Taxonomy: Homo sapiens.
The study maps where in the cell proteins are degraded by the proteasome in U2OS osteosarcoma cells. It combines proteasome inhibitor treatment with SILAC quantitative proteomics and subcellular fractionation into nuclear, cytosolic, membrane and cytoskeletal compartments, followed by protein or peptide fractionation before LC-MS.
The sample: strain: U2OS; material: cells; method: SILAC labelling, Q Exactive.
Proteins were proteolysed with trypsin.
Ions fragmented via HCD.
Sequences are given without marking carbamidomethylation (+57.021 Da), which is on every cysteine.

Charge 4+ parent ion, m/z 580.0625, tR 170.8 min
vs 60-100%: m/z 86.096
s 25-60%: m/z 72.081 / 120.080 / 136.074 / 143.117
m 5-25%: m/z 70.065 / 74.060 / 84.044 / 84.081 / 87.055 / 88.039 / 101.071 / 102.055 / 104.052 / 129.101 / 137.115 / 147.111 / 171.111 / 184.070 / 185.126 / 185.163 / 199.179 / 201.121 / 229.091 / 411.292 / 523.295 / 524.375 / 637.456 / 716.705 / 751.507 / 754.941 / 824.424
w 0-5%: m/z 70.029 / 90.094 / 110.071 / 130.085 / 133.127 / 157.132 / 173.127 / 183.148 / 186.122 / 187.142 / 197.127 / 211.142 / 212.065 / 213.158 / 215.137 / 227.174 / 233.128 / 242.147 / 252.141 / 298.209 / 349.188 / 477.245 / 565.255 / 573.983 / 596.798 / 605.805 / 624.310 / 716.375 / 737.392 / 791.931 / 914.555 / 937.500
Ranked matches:
1. AVTGYKDPYSGKLISLFQAMK	fairly high, 90%
Mods: none
Precursor error: +0.9 ppm
Explained intensity: 72%
Cleavages seen: 9 of 20
From protein: Plectin (PLEC, Q15149)
Species: Homo sapiens
Neutral mass: 2316.221 Da
Order not fixed by the main ion series: A1-V2, T3-D7, P8-L13, A19-M20
Marked peaks: y1 at 147.11, y1(2+) at 74.06, y3 at 349.19, y4 at 477.25, y5 at 624.31, y6 at 737.39, y7 at 824.42, y8 at 937.50, y14(2+) at 791.93, y19(3+) at 716.38, b2 at 171.11, y1-H2O at 129.10, y1-NH3 at 130.09, a2 at 143.12, VT-CO internal at 173.13, GK internal at 186.12, LI-CO internal at 199.18, VT internal at 201.12, LI internal at 227.17, imm P at 70.07, imm V at 72.08, imm Q-NH3 at 84.04, imm K-NH3 at 84.08, imm L/I at 86.10, imm D at 88.04, imm Q at 101.07, imm M at 104.05, imm F at 120.08, imm Y at 136.07, y19(3+) M+1 at 716.71